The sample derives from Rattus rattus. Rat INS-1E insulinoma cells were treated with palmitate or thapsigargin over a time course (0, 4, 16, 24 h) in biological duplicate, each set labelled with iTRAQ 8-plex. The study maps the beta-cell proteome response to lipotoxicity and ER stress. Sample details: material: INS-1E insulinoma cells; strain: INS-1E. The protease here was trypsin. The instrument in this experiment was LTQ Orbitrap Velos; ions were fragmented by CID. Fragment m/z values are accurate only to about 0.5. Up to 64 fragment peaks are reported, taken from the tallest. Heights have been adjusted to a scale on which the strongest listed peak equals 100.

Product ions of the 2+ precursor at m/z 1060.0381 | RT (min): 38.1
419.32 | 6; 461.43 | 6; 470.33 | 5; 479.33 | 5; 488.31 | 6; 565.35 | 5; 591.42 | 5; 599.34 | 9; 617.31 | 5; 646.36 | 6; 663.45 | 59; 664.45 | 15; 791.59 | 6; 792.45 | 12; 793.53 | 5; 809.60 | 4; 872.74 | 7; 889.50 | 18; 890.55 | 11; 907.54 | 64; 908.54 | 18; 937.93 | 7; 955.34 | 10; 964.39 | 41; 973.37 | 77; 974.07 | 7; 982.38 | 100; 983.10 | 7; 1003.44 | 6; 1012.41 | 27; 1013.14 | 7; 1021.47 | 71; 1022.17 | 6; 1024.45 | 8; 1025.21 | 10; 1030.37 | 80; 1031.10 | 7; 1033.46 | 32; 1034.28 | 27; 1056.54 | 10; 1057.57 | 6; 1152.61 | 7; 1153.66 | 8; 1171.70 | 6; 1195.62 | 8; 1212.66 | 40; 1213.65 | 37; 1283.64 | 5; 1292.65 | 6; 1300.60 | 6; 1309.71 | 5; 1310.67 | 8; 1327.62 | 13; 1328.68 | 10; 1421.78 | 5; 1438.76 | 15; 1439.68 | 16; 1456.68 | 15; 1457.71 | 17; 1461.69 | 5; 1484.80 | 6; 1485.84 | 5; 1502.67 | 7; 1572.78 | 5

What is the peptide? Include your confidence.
{"(itraq8)-RSDEDYLYREELAR": "99%"}

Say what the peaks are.
488.31 y4
617.31 y5
1212.66 y9
1327.62 y10
1456.68 y11
461.43 b1
663.45 b3
792.45 b4
907.54 b5
1502.67 b9
973.37 b13²⁺
470.33 y4-H2O
599.34 y5-H2O
1195.62 y9-NH3
1309.71 y10-H2O
1310.67 y10-NH3
1438.76 y11-H2O
1439.68 y11-NH3
646.36 b3-NH3
889.50 b5-H2O
1484.80 b9-H2O
664.45 b3 iso1
793.53 b4 iso1
908.54 b5 iso1
1213.65 y9 iso1

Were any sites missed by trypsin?
Count: 2. Location: after R1 and R9.

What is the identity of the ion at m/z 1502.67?
It is b9 at m/z 1502.67: the first 9 residues (RSDEDYLYR), charge 1+.

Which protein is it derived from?
NADPH--cytochrome P450 reductase (Por, P00388, Rattus norvegicus), residues 568 to 581.